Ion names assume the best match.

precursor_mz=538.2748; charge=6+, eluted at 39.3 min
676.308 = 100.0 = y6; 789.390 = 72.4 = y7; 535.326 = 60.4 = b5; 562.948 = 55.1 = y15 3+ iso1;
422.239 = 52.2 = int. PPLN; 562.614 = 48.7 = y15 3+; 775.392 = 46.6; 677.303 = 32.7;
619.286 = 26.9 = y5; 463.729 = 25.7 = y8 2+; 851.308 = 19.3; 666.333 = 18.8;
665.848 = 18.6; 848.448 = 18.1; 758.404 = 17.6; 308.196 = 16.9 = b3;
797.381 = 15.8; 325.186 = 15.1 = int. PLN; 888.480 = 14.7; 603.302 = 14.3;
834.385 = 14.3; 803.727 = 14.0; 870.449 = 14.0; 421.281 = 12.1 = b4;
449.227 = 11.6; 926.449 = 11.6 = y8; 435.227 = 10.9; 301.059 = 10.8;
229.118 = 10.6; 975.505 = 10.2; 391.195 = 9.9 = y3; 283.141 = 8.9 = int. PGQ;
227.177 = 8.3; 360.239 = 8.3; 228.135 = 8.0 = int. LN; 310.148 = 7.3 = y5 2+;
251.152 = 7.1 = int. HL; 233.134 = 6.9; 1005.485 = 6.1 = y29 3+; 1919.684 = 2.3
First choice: IPPLNPGQGPGPNKGDTRGPPNHHLGPMSER
Assignment confidence: 90%
Mods: none
Molecular formula: C138H218N46O42S
Error: -0.2 ppm
Matched intensity: 62%
Backbone bonds with an ion: 10 of 30
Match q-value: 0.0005
Protein: pre-mRNA 3' end processing protein WDR33 (Wdr33, Q8K4P0)
Precursor neutral mass: 3223.605 Da

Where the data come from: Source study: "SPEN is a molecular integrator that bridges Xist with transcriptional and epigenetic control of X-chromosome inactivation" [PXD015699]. Material from Mus musculus was analysed. The sample: material: nuclear extract; extract: GFP-trap immunoprecipitate. The proteins were cleaved with trypsin. For these measurements the instrument was Q Exactive HF-X and fragmentation was done by HCD.